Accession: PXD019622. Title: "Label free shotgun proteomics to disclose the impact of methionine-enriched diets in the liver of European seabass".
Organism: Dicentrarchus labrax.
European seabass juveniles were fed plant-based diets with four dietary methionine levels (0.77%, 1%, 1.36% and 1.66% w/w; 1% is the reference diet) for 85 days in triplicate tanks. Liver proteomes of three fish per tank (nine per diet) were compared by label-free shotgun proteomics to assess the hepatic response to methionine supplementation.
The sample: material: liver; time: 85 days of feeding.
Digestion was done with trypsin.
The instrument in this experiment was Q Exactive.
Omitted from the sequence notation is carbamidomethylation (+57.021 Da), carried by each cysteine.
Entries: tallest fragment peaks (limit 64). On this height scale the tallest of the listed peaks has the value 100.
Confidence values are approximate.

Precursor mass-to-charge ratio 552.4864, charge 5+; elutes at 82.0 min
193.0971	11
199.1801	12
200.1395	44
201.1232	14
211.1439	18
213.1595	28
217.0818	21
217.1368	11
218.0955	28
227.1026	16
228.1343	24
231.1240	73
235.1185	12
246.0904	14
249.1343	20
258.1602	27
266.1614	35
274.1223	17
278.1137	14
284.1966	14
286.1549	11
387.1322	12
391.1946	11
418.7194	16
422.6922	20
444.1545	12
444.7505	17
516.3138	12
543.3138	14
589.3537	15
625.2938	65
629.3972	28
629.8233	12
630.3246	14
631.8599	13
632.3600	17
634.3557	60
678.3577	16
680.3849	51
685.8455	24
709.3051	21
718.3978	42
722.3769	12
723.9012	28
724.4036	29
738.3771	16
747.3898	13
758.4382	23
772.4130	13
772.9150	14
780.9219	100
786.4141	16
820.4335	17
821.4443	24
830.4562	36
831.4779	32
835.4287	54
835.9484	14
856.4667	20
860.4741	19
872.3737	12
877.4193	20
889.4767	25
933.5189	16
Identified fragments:
ion	m/z
y7+	856.4667
y10++	631.8599
y11++	680.3849
y12++	723.9012
y13++	780.9219
y14++	830.4562
b2+	266.1614
b6+	709.3051
b7+	872.3737
y13-NH3++	772.4130
y14-H2O++	821.4443
b2-NH3+	249.1343
internal-PEC	387.1322
internal-YNL	391.1946
internal-PECG	444.1545
y10++ iso1	632.3600
y12++ iso1	724.4036
y13-NH3++ iso1	772.9150
Best candidate: KHPECGYNLVNSPHLRPAWVLDR
ID confidence: high, 90%
Modified residues: only the fixed ones; Mass error: +1.2 ppm; Matched intensity: 31%; Precursor neutral mass: 2757.396 Da